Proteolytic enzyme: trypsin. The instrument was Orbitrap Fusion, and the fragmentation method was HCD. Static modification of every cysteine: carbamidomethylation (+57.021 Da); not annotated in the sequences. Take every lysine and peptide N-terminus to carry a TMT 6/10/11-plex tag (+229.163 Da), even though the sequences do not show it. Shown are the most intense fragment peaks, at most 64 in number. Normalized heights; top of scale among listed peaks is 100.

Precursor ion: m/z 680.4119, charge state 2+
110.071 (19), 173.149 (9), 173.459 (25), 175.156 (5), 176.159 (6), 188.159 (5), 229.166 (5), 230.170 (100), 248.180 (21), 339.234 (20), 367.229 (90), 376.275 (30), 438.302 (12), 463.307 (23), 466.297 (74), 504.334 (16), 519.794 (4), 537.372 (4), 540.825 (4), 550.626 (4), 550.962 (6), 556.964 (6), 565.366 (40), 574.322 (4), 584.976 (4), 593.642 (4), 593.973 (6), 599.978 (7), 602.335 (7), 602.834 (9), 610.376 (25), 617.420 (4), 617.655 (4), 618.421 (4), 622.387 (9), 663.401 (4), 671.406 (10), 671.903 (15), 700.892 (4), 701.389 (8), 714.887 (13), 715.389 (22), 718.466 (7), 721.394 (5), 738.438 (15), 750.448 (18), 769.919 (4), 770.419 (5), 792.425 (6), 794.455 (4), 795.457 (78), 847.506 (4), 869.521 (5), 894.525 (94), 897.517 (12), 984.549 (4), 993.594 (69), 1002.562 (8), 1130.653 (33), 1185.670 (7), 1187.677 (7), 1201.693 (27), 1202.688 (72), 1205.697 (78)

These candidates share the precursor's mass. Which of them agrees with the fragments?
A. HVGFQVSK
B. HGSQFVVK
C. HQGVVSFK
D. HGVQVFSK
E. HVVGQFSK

E fits best. b and y ions with a match: 8 for A, 4 for B, 6 for C, 8 for D and 14 for E.

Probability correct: 99%
Ion assignments: y1+ = 376.28; y2+ = 463.31; y3+ = 610.38; y4+ = 738.44; y5+ = 795.46; y6+ = 894.53; y7+ = 993.59; b1+ = 367.23; b2+ = 466.30; b3+ = 565.37; b4+ = 622.39; b5+ = 750.45; b6+ = 897.52; b7+ = 984.55; a1+ = 339.23; a2+ = 438.30; a3+ = 537.37; a6+ = 869.52; parent-H2O++ = 671.41; parent-NH3++ = 671.90; Imm-H = 110.07; whole tag = 230.17